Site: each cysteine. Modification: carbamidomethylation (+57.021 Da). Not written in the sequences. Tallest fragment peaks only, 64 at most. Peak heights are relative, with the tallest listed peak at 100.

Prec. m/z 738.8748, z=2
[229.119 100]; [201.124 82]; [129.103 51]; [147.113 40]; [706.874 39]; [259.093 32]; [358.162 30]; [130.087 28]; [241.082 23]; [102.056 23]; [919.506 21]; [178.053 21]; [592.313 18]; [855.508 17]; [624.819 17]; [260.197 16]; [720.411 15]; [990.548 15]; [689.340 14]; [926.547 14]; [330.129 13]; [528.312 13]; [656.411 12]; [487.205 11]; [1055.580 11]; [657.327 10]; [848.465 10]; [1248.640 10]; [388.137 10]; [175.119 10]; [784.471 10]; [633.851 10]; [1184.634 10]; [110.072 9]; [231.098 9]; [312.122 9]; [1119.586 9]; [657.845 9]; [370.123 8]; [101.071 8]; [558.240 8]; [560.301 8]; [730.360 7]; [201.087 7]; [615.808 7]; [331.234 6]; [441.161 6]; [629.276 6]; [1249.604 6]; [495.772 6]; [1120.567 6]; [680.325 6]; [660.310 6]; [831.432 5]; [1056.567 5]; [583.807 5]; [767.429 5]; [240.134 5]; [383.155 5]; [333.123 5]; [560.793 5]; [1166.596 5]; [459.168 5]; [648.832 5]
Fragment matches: 147.113: y_1 +K, 260.197: y_2 +L, 331.234: y_3 +A, 592.313: y_5 +NM[+15.9949], 720.411: y_6 +K, 848.465: y_7 +Q, 919.506: y_8 +A, 990.548: y_9 +A, 495.772: y_9++, 1119.586: y_10 +E, 560.301: y_10++, 1248.640: y_11 +E, 624.819: y_11++, 689.340: y_12++ +E, 229.119: b_2 +VE, 358.162: b_3 +E, 487.205: b_4 +E, 558.240: b_5 +A, 629.276: b_6 +A, 129.103: y_1-H2O, 130.087: y_1-NH3, 528.312: y_5-CH4SO, 656.411: y_6-CH4SO, 784.471: y_7-CH4SO, 831.432: y_7-NH3, 855.508: y_8-CH4SO, 926.547: y_9-CH4SO, 1055.580: y_10-CH4SO, 1184.634: y_11-CH4SO, 615.808: y_11-H2O++, 680.325: y_12-H2O++, 201.124: a_2, 706.874: parent-CH4SO++, 730.360: parent-NH3++, 201.087: internal EA, 231.098: internal EE-CO, 241.082: internal EE-H2O, 259.093: internal EE, 312.122: internal EEA-H2O, 330.129: internal EEA, 333.123: internal NM[+15.9949]A, 370.123: internal EEE-H2O, 388.137: internal EEE, 101.071: imm Q, 102.056: imm E
Likeliest peptide: VEEEAAQKNM[+15.9949]ALK [99%]
PTMs: oxidation on M10
Error: +4.1 ppm
Bond coverage: 11 of 12
Protein: Myosin-9 (MYH9, P35579)
Measured neutral mass: 1475.735 Da
Order not fixed by the main ion series: N9-M10

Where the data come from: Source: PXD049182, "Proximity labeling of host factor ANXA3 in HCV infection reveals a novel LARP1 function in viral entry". Conditions of this sample: organism: Homo sapiens; hepatitis C virus; strain: Huh7.5; material: cell lysate streptavidin pull-down; extract: biotinylated proteins, streptavidin enrichment, in-gel trypsin digest. Cleavage enzyme: trypsin. The peptide ions were fragmented by HCD; the mass spectrometer was Q Exactive.